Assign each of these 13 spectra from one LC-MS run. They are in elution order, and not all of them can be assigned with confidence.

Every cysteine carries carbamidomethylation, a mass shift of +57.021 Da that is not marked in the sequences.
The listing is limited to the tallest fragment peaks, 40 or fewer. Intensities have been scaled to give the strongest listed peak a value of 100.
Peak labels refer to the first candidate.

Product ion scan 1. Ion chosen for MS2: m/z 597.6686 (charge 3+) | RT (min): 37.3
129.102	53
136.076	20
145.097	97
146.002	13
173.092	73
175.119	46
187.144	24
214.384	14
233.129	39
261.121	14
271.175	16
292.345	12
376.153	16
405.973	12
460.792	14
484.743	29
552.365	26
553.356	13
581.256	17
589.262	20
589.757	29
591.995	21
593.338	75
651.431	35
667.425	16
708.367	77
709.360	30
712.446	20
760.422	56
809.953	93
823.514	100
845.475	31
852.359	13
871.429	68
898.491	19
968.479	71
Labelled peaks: 175.119 y(1), 593.338 y(5), 708.367 y(6), 871.429 y(7), 968.479 y(8), 484.743 y(8)++, 760.422 y(13)++, 809.953 y(14)++, 845.475 y(15)++, 173.092 b(2), 823.514 b(8), 460.792 b(9)++, 145.097 a(2), 591.995 parent-NH3+++, 233.129 internal-PY-CO, 261.121 internal-PY, 376.153 internal-PYD, 136.076 Imm-Y
Best hit: TAVGRPLKPYDSALFR - 0.99
Monoisotopic mass: 1789.9839 Da; Precursor mass error: +0.0 ppm; Explained intensity: 71%; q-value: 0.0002; From protein: Fatty acid synthase subunit beta (ASPBRDRAFT_194025, A0A1L9UV02); Protein positions: 145-160

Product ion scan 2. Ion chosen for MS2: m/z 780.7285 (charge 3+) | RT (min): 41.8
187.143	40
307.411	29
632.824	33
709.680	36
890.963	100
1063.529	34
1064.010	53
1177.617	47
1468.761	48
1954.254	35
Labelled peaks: 1177.617 y(10), 632.824 y(11)++, 1468.761 y(13), 890.963 y(16)++, 1063.529 y(19)++, 187.143 a(2)
Best hit: ITTEDPSKGFSPDTGKIEVYR - 0.90
Monoisotopic mass: 2339.1645 Da; Precursor mass error: -0.4 ppm; Explained intensity: 67%; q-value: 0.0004; From protein: Pyruvate carboxylase (ASPBRDRAFT_127560, A0A1L9UI34); Protein positions: 384-404

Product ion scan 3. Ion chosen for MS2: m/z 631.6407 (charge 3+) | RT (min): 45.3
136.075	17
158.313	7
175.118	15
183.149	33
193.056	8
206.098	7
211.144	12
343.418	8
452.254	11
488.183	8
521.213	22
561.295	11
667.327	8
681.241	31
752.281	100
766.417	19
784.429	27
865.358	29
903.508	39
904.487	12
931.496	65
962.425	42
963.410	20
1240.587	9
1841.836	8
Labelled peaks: 175.118 y(1), 521.213 y(4), 681.241 y(5), 752.281 y(6), 865.358 y(7), 962.425 y(8), 784.429 b(8), 931.496 b(9), 766.417 b(8)-H2O, 903.508 a(9), 183.149 internal-PI-CO, 211.144 internal-PI
Best hit: VGDRVVASFPIACGECR - 0.90
Monoisotopic mass: 1891.9033 Da; Precursor mass error: -1.6 ppm; Explained intensity: 76%; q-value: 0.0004; From protein: Alcohol dehydrogenase-like N-terminal domain-containing protein (ASPBRDRAFT_45633, A0A1L9UCB3); Protein positions: 118-134

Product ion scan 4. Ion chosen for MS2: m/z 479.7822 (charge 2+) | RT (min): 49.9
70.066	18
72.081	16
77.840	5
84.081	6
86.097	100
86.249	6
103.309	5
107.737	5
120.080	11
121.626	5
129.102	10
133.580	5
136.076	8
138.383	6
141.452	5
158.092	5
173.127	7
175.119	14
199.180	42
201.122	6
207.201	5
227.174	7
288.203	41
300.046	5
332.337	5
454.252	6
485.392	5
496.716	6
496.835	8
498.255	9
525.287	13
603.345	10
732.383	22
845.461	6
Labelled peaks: 175.119 y(1), 288.203 y(2), 603.345 y(5), 732.383 y(6), 845.461 y(7), 227.174 b(2), 158.092 y(1)-NH3, 199.180 a(2), 173.127 internal-SI-CO, 201.122 internal-SI, 86.097 Imm-L/I
Best hit: LLESIDIR - 0.90; or LLTEVVER - 0.05
Different peptides fit this precursor.
Monoisotopic mass: 957.5495 Da; Precursor mass error: +0.4 ppm; Explained intensity: 60%; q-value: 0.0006; From protein: Proteasome subunit beta (ASPBRDRAFT_208477, A0A1L9UGI7); Protein positions: 98-105

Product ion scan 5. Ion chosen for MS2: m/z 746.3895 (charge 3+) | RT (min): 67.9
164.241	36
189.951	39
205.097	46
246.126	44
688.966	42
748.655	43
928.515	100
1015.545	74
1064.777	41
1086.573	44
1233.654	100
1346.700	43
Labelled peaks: 928.515 y(8), 1015.545 y(9), 1086.573 y(10), 1233.654 y(11), 205.097 b(2)
Best hit: GFLDASAAGTIFASPSAEQIRK - 0.60; or anything else - 0.40

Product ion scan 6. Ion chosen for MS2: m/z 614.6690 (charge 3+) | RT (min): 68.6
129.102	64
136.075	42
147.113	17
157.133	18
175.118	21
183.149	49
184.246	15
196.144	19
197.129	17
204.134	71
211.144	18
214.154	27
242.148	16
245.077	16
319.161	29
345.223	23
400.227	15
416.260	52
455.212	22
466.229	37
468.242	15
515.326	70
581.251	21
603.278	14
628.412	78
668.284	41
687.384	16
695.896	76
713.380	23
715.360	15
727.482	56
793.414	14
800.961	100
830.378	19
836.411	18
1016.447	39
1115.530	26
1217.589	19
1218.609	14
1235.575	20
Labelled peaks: 175.118 y(1), 345.223 y(3), 416.260 y(4), 515.326 y(5), 628.412 y(6), 727.482 y(7), 715.360 b(7), 830.378 b(8), 1016.447 b(10), 242.148 internal-AIG
Best hit: GGKEETLDADVVLVAIGR - 0.99
Monoisotopic mass: 1840.9894 Da; Precursor mass error: -2.3 ppm; Explained intensity: 30%; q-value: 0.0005; From protein: Dihydrolipoyl dehydrogenase (ASPBRDRAFT_195411, A0A1L9UMB4); Protein positions: 304-321

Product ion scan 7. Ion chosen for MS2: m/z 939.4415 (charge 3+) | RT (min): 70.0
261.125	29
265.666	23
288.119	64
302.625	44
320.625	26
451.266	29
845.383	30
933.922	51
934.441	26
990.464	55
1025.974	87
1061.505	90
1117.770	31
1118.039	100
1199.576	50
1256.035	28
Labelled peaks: 451.266 y(3), 933.922 y(16)++, 990.464 y(17)++, 1025.974 y(18)++, 1061.505 y(19)++, 1118.039 y(20)++, 1199.576 y(21)++, 288.119 b(3)
Best hit: DATMYLAALCASSDRHSSEAIDLYR - 0.90
Monoisotopic mass: 2815.2905 Da; Precursor mass error: +4.3 ppm; Explained intensity: 69%; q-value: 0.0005; From protein: Nephrocystin 3-like N-terminal domain-containing protein (ASPBRDRAFT_162737, A0A1L9U5M6); Protein positions: 1375-1399

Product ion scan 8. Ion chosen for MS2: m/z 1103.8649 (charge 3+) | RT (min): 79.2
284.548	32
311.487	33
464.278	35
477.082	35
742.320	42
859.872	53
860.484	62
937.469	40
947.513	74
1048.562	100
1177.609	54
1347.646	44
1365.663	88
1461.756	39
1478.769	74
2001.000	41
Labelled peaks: 860.484 y(9), 947.513 y(10), 1048.562 y(11), 1177.609 y(12), 1478.769 y(15), 742.320 b(7), 859.872 b(16)++, 1461.756 y(15)-NH3
Best hit: GETHM(ox)AVSM(ox)LQEATAEILSTETSATQLSAAAK - 0.90
Monoisotopic mass: 3308.5752 Da; Precursor mass error: -0.7 ppm; Explained intensity: 59%; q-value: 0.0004; From protein: Nephrocystin 3-like N-terminal domain-containing protein (ASPBRDRAFT_211648, A0A1L9U3L0); Protein positions: 1501-1532

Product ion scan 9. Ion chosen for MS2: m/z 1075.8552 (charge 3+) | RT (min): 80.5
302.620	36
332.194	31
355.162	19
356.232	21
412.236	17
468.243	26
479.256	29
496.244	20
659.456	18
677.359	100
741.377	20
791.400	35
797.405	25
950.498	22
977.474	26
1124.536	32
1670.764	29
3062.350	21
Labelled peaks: 332.194 y(3), 479.256 y(4), 677.359 y(6), 791.400 y(7), 977.474 y(8), 1670.764 y(14), 496.244 b(5)-H2O, 797.405 b(8)-H2O, 3062.350 b(29)-NH3
Best hit: EVTPSSTIPLTASDGVTTNM(ox)VMWNPTFQGK - 0.30; or EVTPSSTIPLTASDGVTTNMVM(ox)WNPTFQGK - 0.30; or anything else - 0.40
The peaks do not settle the modification site.

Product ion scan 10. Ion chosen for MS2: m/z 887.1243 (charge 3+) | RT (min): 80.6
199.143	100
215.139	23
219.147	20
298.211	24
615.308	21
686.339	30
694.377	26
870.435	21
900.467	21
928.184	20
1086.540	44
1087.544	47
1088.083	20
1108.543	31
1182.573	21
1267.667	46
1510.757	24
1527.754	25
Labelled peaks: 615.308 y(5), 686.339 y(6), 900.467 y(8), 1086.540 y(10), 1527.754 y(14), 199.143 b(2), 298.211 b(3), 1182.573 y(11)-NH3, 1510.757 y(14)-NH3, 215.139 internal-TI, 1087.544 y(10) 13C
Best hit: VVVFGSGSAGTGIAEQLADTIATETHK - 0.90
Monoisotopic mass: 2658.3501 Da; Precursor mass error: +0.4 ppm; Explained intensity: 67%; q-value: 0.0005; From protein: Malic enzyme (ASPBRDRAFT_137776, A0A1L9U4N2); Protein positions: 309-335

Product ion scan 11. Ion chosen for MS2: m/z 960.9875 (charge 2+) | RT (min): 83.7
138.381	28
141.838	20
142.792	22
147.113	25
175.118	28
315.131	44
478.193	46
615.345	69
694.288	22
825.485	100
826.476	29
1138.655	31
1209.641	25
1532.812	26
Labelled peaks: 147.113 y(1), 615.345 y(6), 825.485 y(8), 1138.655 y(11), 315.131 b(3), 478.193 b(4), 694.288 b(6)-H2O
Best hit: (ac)-SANYSFADVVPLPNSAVK - 0.90
Monoisotopic mass: 1919.9629 Da; Precursor mass error: -1.3 ppm; Explained intensity: 65%; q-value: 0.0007; From protein: D-xylose reductase [NAD(P)H] (ASPBRDRAFT_78137, A0A1L9U8C0); Protein positions: 2-19

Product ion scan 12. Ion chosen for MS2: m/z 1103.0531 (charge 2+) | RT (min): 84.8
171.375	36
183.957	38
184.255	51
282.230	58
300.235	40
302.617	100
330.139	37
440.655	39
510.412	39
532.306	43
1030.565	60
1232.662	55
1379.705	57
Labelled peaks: 532.306 y(6), 1232.662 y(14), 330.139 b(3)
Best hit: SNQVFSYFMAGSLGLASAVGAK - 0.60; or anything else - 0.40

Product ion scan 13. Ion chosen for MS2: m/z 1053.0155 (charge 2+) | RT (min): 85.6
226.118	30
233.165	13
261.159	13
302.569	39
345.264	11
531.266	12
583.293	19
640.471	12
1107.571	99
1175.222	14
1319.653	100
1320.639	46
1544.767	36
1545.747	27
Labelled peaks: 583.293 y(5), 1107.571 y(10), 1319.653 y(12), 1544.767 y(14), 261.159 b(2), 233.165 a(2), 226.118 internal-PQ
Best hit: FLGENPQPDPAAWVFGFGR - 0.90
Monoisotopic mass: 2104.0167 Da; Precursor mass error: -0.1 ppm; Explained intensity: 66%; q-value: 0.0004; From protein: O-methylsterigmatocystin oxidoreductase (ASPBRDRAFT_46187, A0A1L9UB58); Protein positions: 421-439

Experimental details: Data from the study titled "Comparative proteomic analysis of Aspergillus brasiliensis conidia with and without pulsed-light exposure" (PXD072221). The analysed material came from Aspergillus brasiliensis CBS 101740. The digest was prepared with trypsin. Spectrometer: Q Exactive HF.